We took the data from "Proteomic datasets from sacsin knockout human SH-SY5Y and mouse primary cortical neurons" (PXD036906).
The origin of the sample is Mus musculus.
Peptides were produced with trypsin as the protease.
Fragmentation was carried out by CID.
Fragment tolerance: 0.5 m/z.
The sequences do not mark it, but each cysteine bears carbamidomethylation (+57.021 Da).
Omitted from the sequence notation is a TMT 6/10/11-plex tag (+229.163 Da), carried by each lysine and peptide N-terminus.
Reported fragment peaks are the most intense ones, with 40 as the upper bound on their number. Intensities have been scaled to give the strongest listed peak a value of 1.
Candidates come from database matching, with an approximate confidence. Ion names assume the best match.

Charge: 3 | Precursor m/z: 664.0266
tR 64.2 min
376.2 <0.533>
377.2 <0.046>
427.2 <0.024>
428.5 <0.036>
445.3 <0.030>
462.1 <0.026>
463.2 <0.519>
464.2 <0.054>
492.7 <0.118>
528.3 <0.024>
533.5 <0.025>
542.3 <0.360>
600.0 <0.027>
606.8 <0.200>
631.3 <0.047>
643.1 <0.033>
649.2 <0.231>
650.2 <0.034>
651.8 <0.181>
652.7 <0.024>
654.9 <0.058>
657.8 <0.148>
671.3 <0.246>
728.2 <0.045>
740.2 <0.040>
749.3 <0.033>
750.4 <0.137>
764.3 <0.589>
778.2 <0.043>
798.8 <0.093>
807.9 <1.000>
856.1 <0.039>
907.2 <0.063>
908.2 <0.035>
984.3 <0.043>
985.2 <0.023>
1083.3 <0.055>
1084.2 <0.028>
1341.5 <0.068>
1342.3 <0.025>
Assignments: 807.9 [b11^2], 764.3 [b10^2], 376.2 [y1], 463.2 [y2], 542.3 [b7^2], 671.3 [b9^2], 649.2 [y3], 606.8 [b8^2], 657.8 [precursor-18^3], 492.7 [b6^2], 798.8 [b11-18^2], 1341.5 [b9], 907.2 [y5], 1083.3 [b7], 464.2 [y2 13C], 377.2 [y1 13C], 728.2 [b4], 984.3 [b6], 778.2 [y4], 856.1 [b5], 908.2 [y5 13C], 650.2 [y3 13C], 1084.2 [b7 13C], 600.0 [b3], 1342.3 [b9 13C], 985.2 [b6 13C]
Plausible peptides:
1. EQLQQQVEEWSK (confident)
Mods: only the fixed ones
Calculated monoisotopic mass: 1989.0573 Da
Cleavages seen: 9 of 11
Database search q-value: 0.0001
From protein: Transport and Golgi organization protein 1 homolog (Mia3, Q8BI84)
Protein positions: 1388-1399
Neutral mass: 1989.058 Da
Residues whose order the peaks leave open: E1-L3